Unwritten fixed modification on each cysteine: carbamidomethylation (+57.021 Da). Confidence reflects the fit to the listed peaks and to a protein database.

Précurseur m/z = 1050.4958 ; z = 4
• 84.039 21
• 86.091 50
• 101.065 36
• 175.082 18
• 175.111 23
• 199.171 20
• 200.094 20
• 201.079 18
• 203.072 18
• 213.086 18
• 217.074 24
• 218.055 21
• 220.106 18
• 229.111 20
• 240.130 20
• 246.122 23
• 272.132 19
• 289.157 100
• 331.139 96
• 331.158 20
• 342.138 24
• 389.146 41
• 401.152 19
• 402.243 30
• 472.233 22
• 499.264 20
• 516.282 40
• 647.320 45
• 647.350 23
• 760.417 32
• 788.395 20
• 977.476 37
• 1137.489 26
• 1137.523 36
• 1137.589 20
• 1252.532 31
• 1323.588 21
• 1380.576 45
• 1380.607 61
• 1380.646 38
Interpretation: MAQISEQMVDEKVECVEETGAEVLIGADCGCLMNIGGR
Estimated probability: 0.90
Intensity explained: 45%
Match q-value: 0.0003
Organism: Bacillus subtilis
Precursor neutral mass: 4197.954 Da
Residues the ladder does not order: M1-Q3, I4-I25, G26-A27, G30-C31, G36-R38
Fragment annotation: 289.157 -> y3 | 402.243 -> y4 | 516.282 -> y5 | 647.320 -> y6 | 760.417 -> y7 | 977.476 -> y9 | 1137.489 -> y10 | 1252.532 -> y11 | 1380.576 -> y13 | 331.139 -> b3 | 272.132 -> y3-NH3 | 499.264 -> y5-NH3 | 389.146 -> internal EQM

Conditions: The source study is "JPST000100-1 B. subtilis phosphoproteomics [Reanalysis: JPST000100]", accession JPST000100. The sample comes from Bacillus subtilis. Experimental condition: extract: phosphopeptide enrichment. Proteins were digested with trypsin. Run on TripleTOF 5600.